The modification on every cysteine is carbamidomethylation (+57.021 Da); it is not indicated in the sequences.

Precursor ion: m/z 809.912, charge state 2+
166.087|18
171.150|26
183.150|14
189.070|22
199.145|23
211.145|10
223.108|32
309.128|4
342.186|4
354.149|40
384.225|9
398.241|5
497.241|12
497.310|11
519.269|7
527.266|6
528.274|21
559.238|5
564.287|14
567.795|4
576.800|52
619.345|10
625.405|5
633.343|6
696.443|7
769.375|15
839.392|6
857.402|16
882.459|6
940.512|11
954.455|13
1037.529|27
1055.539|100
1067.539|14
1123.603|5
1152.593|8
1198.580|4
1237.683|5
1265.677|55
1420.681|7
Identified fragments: y1+ = 166.087, y2+ = 223.108, y3+ = 354.149, y5+ = 564.287, y13+ = 1420.681, b2+ = 199.145, b4+ = 384.225, b5+ = 497.310, b6+ = 625.405, b7+ = 696.443, b9+ = 940.512, b10+ = 1055.539, b10++ = 528.274, b11+ = 1152.593, b11++ = 576.800, b12+ = 1265.677, b12++ = 633.343, b10-H2O+ = 1037.529, b10-H2O++ = 519.269, b11-H2O++ = 567.795, a2+ = 171.150, a12+ = 1237.683, int(PI-CO) = 183.150, int(MG) = 189.070, int(PI) = 211.145, int(PIM) = 342.186, int(VGQL) = 398.241
Assignment: VVGQLKADEDPIMGF
Probability correct: 99%
Calculated mass: 1617.8072 Da
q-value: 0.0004
From protein: Nuclear transport factor 2 (NUTF2, P61970)
Organism: Homo sapiens
Peptide ends: one end was not made by the enzyme

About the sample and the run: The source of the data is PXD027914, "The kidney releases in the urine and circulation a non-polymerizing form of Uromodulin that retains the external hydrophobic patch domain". Sampled organism(s): Homo sapiens. Sample details: method: Orbitrap Fusion Lumos, chymotrypsin digest, EThcD. The digestion used chymotrypsin. Acquired with HCD fragmentation.